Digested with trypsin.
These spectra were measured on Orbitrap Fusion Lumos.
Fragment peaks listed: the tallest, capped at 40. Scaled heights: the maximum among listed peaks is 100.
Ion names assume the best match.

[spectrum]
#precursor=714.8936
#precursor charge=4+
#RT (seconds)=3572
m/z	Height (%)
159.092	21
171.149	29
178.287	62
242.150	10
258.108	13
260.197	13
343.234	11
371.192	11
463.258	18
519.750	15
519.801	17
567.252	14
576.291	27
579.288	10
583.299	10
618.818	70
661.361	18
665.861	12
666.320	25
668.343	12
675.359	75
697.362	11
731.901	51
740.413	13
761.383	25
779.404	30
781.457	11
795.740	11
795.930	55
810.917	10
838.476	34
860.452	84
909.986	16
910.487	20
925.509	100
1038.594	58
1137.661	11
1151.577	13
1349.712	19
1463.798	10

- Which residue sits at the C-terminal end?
  Lysine (K).

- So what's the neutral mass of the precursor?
  With 1.00728 as the proton mass, (m/z − 1.00728) × 4 = 2855.545 Da.

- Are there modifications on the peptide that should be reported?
  Nope.

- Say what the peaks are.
  y9+ 925.51
b14++ 860.45
b11++ 675.36
b10++ 618.82
y10+ 1038.59
b13++ 795.93
b12++ 731.90
y8+ 838.48
a2+ 171.15
imm(W) 159.09
b15++ isotope 910.49
b11+ 1349.71
y9++ 463.26
y10++ 519.80
b15++ 909.99
int. QE 258.11
y2+ 260.20
int. IQE 371.19
y11+ 1137.66
b21+++ 795.74
y7+ 781.46
y6+++ 242.15
b9++ 583.30

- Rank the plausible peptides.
  * VVWHNRPFEAIIQEVISGGHDLVLK - very high, 99%

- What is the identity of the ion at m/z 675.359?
  The m/z 675.359 peak is b11++, meaning the first 11 residues (VVWHNRPFEAI), charge 2+.

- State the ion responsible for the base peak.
  It is y9+ at m/z 925.509: the last 9 residues (SGGHDLVLK), charge 1+.